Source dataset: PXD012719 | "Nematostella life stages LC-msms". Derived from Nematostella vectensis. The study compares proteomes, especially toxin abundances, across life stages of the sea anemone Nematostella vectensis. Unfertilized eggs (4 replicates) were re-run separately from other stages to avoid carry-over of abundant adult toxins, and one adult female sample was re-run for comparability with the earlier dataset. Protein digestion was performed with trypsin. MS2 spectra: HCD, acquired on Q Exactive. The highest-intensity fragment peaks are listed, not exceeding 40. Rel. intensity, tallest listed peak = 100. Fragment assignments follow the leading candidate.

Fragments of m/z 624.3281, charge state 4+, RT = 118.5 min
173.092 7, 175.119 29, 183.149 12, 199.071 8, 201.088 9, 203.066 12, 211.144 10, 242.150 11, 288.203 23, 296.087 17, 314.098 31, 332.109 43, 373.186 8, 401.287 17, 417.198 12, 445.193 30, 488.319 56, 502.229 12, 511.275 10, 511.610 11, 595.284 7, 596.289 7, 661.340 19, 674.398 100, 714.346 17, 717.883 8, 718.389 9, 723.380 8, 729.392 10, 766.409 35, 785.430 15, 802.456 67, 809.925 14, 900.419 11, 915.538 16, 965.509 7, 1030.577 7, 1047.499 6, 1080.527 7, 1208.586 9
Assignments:
175.119,y1
211.144,b2-NH3
373.186,int PFQ
502.229,int PFQE
511.275,y12+++
511.610,y12+++ isotope
595.284,y4
596.289,y9-NH3++
661.340,y10++
717.883,y11++
718.389,y11++ isotope
723.380,y5
729.392,b6
766.409,y12++
809.925,y13++
965.509,y7
1080.527,y8
1208.586,y9
Ranked matches: {"KVPFQEFSPLLQDLEKEYQR": "very high, 99%"}
Explained intensity: 29%
Bond coverage: 11 of 19
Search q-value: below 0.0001
Protein: EF-hand domain-containing protein (NEMVEDRAFT_v1g184535, A7S1I1)
Position in protein: 171-190
Organism: Nematostella vectensis
Order not fixed by the main ion series: K1-E6, L14-E15, E17-Q19